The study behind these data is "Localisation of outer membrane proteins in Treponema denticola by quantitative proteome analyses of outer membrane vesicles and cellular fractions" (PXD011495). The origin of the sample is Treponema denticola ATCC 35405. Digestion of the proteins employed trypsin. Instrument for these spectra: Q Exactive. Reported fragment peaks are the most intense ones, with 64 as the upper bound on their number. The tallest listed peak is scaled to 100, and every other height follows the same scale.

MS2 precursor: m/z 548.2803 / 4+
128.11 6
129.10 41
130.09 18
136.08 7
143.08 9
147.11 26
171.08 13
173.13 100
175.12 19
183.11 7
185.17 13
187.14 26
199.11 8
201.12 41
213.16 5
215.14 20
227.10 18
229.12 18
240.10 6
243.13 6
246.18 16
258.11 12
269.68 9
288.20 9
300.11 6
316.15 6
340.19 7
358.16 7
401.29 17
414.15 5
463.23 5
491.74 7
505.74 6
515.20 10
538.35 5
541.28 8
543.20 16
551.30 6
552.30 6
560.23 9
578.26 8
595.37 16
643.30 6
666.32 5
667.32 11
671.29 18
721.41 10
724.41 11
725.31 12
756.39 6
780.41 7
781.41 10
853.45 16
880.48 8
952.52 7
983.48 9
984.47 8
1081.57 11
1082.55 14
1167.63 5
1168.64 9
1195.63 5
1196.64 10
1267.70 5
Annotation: 175.12: y(1) +R, 288.20: y(2) +I, 401.29: y(3) +L, 538.35: y(4) +H, 269.68: y(4)++, 595.37: y(5) +G, 724.41: y(6) +E, 853.45: y(7) +E, 952.52: y(8) +V, 1081.57: y(9) +E, 300.11: b(2) +C[+39.9949]R, 414.15: b(3) +N, 543.20: b(4) +E, 671.29: b(5) +K, 505.74: b(8)++ +PEL, 515.20: a(4), 643.30: a(5), 340.19: int PEL, 358.16: int EVE
Call: C[+39.9949]RNEKPELVEVEEGHLIR
ID confidence: 75%
Observed mass: 2189.092 Da